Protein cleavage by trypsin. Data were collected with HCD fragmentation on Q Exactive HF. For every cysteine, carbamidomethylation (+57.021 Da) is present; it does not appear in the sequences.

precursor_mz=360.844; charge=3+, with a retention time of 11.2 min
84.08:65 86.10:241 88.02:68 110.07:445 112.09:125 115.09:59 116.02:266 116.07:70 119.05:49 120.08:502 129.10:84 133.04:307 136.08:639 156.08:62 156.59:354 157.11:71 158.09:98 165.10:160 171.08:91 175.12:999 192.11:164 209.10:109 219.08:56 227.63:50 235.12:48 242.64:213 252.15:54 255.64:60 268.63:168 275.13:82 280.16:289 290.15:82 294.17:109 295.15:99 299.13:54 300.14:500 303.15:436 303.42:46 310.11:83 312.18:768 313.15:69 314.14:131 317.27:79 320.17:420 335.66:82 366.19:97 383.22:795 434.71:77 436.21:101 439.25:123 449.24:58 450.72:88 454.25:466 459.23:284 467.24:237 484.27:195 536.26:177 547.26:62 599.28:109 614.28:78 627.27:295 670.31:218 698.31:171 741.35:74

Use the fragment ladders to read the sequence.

The precursor has m/z 360.844 and charge 3+, which gives a neutral mass of 1079.510 Da.

We read the y series from the C-terminus, starting from water plus a proton (19.018):
y1 175.12: +156.10 = R
y2 312.18: +137.06 = H
y3 383.22: +71.04 = A
y4 454.25: +71.03 = A
y5 614.28: +160.03 = C(+57.02)
Last y ion to whole peptide (MH+): 466.24 = a gap, not read here

b series, N-terminal residue first, counted from a proton (1.007):
b2 320.17: +319.16 = a gap, perhaps R + Y
b3 467.24: +147.07 = F
b4 627.27: +160.03 = C(+57.02)
b5 698.31: +71.04 = A
Remainder from the last b ion to MH+ minus water: 364.20 = a gap, not read here

Together the steps give {319.16}FCAAHR, with each open stretch written as its mass.

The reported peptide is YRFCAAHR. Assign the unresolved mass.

- YR: calculated 319.164, observed 319.16
The peptide's calculated mass is 1079.508 Da.

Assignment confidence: near certain, 99%
Ions assigned: 110.07 imm(H), 112.09 imm(R-NH3), 120.08 imm(F), 133.04 imm(C(cam)), 136.08 imm(Y), 156.59 y2++, 157.11 y1-H2O, 158.09 y1-NH3, 175.12 y1, 192.11 y3++, 209.10 AH internal, 227.63 y4++, 294.17 y2-H2O, 295.15 y2-NH3, 299.13 y5-NH3++, 303.15 b2-NH3, 312.18 y2, 314.14 b4++, 320.17 b2, 366.19 y3-NH3, 383.22 y3, 439.25 a3, 450.72 y7-NH3++, 454.25 y4, 459.23 y7++, 467.24 b3, 599.28 a4, 614.28 y5, 627.27 b4, 670.31 a5, 698.31 b5